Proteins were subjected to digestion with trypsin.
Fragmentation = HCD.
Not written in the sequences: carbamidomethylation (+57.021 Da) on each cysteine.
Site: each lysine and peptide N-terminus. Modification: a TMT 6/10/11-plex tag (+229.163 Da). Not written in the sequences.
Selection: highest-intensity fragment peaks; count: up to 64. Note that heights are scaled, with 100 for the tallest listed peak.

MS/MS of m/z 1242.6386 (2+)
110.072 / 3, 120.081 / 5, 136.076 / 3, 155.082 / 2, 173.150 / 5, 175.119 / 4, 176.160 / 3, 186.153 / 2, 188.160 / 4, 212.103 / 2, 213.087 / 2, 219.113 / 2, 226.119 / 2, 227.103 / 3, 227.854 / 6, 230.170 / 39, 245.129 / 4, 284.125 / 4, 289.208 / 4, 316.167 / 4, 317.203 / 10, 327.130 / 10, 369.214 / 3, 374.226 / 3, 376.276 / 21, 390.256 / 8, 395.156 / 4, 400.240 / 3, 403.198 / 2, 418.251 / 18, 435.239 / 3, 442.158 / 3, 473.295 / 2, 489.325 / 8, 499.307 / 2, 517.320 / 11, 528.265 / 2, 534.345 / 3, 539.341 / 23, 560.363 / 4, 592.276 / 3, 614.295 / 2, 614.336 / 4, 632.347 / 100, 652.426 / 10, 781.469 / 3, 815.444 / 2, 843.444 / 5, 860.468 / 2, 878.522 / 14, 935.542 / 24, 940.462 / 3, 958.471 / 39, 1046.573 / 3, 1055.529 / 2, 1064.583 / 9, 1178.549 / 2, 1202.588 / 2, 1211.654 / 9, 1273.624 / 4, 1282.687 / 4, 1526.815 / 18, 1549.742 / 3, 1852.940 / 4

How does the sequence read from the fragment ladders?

The precursor at m/z 1242.6386, charge 2+, has a neutral mass of 2483.263 Da.

The y series goes from the C-terminus, and its starting value is water plus a proton (19.018):
y1 376.276: +357.258 = K(+229.16)
y2 539.341: +163.065 = Y
y3 652.426: +113.085 = L/I
y4 781.469: +129.043 = E
y5 878.522: +97.053 = P
y6 935.542: +57.020 = G
y7 1064.583: +129.041 = E
y8 1211.654: +147.071 = F
y9 1282.687: +71.033 = A
y11 1526.815: +244.128 = perhaps F + P, or L/I + M (order unknown)
y? 1852.940: +326.125 = a gap consistent with Y + Y
Taking the last y ion from MH+ leaves 631.33 = unidentified residues

b-ion ladder, read starting at the N-terminus, from a single proton (1.007):
b1 317.203: +316.196 = S with the terminal +229.16
b2 418.251: +101.048 = T
b3 517.320: +99.069 = V
b4 632.347: +115.027 = D
b6 843.444: +211.097 = perhaps N + P (order unknown)
b7 958.471: +115.027 = D
b8 1055.529: +97.058 = P
b9 1202.588: +147.059 = F
b10 1273.624: +71.036 = A
b12 1549.742: +276.118 = perhaps E + F (order unknown)

That gives STVD{211.097}DPFAFEGPELYK; these steps do not settle the rest. I and L are not distinguished.

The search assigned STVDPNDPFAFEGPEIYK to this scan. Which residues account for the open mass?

211.097 Da is PN, whose residues add up to 211.096.
Whole peptide: calculated 2483.263 Da, measured 2483.263.

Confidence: very strong
Matched peaks: 376.276 [y1], 539.341 [y2], 652.426 [y3], 781.469 [y4], 878.522 [y5], 935.542 [y6], 1064.583 [y7], 1211.654 [y8], 1282.687 [y9], 1526.815 [y11], 1852.940 [y14], 317.203 [b1], 418.251 [b2], 517.320 [b3], 632.347 [b4], 843.444 [b6], 958.471 [b7], 1055.529 [b8], 1202.588 [b9], 1273.624 [b10], 1549.742 [b12], 1046.573 [y7-H2O], 400.240 [b2-H2O], 499.307 [b3-H2O], 614.336 [b4-H2O], 940.462 [b7-H2O], 289.208 [a1], 390.256 [a2], 489.325 [a3], 815.444 [a6], 155.082 [internal-GP], 212.103 [internal-PN], 213.087 [internal-DP], 219.113 [internal-FA], 227.103 [internal-PE], 245.129 [internal-PF], 284.125 [internal-EGP], 316.167 [internal-PFA], 327.130 [internal-DPN], 442.158 [internal-DPND], 592.276 [internal-PFAFE], 120.081 [F immonium], 136.076 [Y immonium], 230.170 [tag ion]